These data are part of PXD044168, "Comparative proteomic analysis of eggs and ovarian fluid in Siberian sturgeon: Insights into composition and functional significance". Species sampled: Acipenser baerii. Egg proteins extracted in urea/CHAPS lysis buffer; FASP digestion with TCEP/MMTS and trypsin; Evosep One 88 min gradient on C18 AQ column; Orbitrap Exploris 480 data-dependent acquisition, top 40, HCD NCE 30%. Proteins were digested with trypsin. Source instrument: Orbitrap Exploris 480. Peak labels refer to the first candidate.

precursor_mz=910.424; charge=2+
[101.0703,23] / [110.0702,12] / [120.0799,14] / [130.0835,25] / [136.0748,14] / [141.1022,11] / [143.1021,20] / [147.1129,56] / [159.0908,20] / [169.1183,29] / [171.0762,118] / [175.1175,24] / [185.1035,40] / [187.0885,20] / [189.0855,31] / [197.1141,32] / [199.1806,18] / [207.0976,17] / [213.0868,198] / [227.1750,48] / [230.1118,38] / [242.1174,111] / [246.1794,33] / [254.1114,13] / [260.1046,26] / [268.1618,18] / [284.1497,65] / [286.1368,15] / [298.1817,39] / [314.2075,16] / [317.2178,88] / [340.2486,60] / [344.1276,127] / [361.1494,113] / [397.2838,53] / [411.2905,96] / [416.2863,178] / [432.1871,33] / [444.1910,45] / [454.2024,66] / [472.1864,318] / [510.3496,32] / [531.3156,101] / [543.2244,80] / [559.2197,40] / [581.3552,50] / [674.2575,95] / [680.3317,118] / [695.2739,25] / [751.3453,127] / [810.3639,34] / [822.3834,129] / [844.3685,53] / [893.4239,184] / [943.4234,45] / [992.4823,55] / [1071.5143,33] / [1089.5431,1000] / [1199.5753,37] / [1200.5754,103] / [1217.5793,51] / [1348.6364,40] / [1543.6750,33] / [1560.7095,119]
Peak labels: 101.0703 imm. Q, 147.1129 y1, 171.0762 b2-H2O, 189.0855 b2, 213.0868 int(PD), 242.1174 b3-H2O, 246.1794 y2, 260.1046 int(MQ), 286.1368 int(N(deam)VA), 317.2178 y3, 344.1276 int(PDM), 416.2863 y4, 472.1864 int(PDMQ), 531.3156 y5, 751.3453 y7, 822.3834 y8, 893.4239 y9, 992.4823 y10, 1089.5431 y11, 1200.5754 y12-NH3, 1217.5793 y12, 1348.6364 y13, 1543.6750 y15-NH3, 1560.7095 y15
What it could be:
- STAPDMQPVAAAC(mmts)N(deam)VAVK - near certain
Mods: methylthio (MMTS) blocking on C13 and deamidation on N14 | Matched intensity: 67% | Backbone bonds with an ion: 14 of 17 | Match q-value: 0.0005 | Protein match: Vitellogenin (EOD39_12989, A0A662YPP2) | Precursor neutral mass: 1818.833 Da | Stretches of unproven order: S1-T2, P4-D5, A12-C13